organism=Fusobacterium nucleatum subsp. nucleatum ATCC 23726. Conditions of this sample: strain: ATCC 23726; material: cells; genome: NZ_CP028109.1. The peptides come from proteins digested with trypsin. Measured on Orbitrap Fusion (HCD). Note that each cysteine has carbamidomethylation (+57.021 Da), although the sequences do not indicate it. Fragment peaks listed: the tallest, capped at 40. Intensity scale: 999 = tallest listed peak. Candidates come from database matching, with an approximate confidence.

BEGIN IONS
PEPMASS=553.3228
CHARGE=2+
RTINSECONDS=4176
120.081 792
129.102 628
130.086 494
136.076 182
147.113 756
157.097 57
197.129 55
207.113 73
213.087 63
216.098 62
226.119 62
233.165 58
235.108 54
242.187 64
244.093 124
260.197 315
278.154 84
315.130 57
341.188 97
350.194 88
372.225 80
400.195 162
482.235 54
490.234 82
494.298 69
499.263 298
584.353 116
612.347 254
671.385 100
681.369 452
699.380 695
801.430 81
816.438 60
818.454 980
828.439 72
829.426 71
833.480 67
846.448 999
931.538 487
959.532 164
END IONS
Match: RNEVISFIK (prob. 99%)
PTMs: none; Calculated monoisotopic mass: 1104.6291 Da; Precursor mass error: +1.7 ppm; Bonds covered: 6 of 8; Taxon: Fusobacterium nucleatum; Measured neutral mass: 1104.631 Da; Order taken from the database: R1-E3
Interpreted peaks: 120.081 is immonium F, 129.102 is y1-H2O, 130.086 is y1-NH3, 147.113 is y1, 207.113 is internal-SF-CO, 216.098 is internal-NE-CO, 235.108 is internal-SF, 242.187 is y2-H2O, 244.093 is internal-NE, 260.197 is y2, 341.188 is b6-H2O²⁺, 350.194 is b6²⁺, 400.195 is b3, 482.235 is b4-NH3, 494.298 is y4, 499.263 is b4, 584.353 is a5, 612.347 is b5, 671.385 is a6, 681.369 is b6-H2O, 699.380 is b6, 818.454 is a7, 828.439 is b7-H2O, 829.426 is b7-NH3, 846.448 is b7, 931.538 is a8, 959.532 is b8